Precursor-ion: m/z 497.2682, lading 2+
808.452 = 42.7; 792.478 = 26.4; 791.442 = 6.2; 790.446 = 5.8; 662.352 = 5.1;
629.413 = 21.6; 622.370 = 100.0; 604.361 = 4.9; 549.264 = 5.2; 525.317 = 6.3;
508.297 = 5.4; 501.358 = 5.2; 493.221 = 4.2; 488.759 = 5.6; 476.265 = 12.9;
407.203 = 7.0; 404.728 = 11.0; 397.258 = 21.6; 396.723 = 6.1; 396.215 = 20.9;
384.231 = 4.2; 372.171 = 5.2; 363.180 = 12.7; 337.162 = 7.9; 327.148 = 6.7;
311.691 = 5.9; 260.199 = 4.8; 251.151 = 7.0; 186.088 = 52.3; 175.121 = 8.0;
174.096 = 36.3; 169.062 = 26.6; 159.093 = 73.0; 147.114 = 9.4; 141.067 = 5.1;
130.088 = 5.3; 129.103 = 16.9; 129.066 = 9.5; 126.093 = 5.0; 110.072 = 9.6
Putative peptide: GQWPQHLK
Posterior probability: 99%
Not ruled out: none
Modifications: none
Chemical formula: C46H68N14O11
Calculated monoisotopic mass: 992.5192 Da
Mass error: +2.7 ppm
Bond coverage: 6 of 7
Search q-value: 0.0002
Observed mass: 992.522 Da
Order taken from the database: G1-Q2
Peak identities: 147.114 (y1) | 260.199 (y2) | 397.258 (y3) | 525.317 (y4) | 622.370 (y5) | 311.691 (y5^2+) | 808.452 (y6) | 404.728 (y6^2+) | 186.088 (b2) | 372.171 (b3) | 129.103 (y1-H2O) | 130.088 (y1-NH3) | 396.215 (y6-NH3^2+) | 169.062 (b2-NH3) | 488.759 (precursor-NH3^2+) | 251.151 (internal HL) | 363.180 (internal PQH) | 476.265 (internal PQHL) | 549.264 (internal WPQH) | 110.072 (imm. H) | 159.093 (imm. W)

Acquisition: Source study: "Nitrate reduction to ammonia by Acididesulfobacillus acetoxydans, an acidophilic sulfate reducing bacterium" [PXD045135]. Source organism: Acididesulfobacillus acetoxydans. Sample details: strain: DSM 29876; material: cells; medium: anoxic basal medium with glycerol and yeast extract; time: mid-exponential phase; treatment: nitrate as electron acceptor (20 mM nitrate). The protein sample was treated with trypsin for digestion. Instrument = Orbitrap Exploris 480; fragmentation = HCD.